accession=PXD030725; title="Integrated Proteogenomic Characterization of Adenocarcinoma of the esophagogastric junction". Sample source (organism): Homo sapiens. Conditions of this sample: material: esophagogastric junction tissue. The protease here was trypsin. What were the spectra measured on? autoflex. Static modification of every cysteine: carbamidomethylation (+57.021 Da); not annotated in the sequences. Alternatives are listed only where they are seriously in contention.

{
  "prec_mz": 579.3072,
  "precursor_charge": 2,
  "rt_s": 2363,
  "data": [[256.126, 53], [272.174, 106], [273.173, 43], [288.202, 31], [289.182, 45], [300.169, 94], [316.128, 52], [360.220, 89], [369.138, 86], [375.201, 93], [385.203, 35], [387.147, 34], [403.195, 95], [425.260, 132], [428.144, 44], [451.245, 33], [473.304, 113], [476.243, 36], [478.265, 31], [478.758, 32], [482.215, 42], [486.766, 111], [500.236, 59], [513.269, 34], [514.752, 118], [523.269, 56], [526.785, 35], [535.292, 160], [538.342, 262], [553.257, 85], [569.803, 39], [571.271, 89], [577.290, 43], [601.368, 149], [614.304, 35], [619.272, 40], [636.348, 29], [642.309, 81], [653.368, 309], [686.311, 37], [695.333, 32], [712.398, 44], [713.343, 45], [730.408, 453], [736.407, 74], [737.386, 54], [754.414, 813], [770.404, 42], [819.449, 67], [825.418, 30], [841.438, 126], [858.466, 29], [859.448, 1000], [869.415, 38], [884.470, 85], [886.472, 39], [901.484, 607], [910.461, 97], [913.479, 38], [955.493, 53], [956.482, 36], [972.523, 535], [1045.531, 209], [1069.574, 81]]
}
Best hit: ARARQEEAAR (more likely than not)
Measured neutral mass: 1156.600 Da
Interpreted peaks: {"y3-NH3": 300.169, "y6-NH3": 686.311, "b6": 712.398, "b7": 841.438, "y7": 859.448}
Apparently also in the isolation window: LWEEQLAAAK (2+, m/z 579.81): y5 473.304, y6 601.368, y7 730.408, y9 1045.531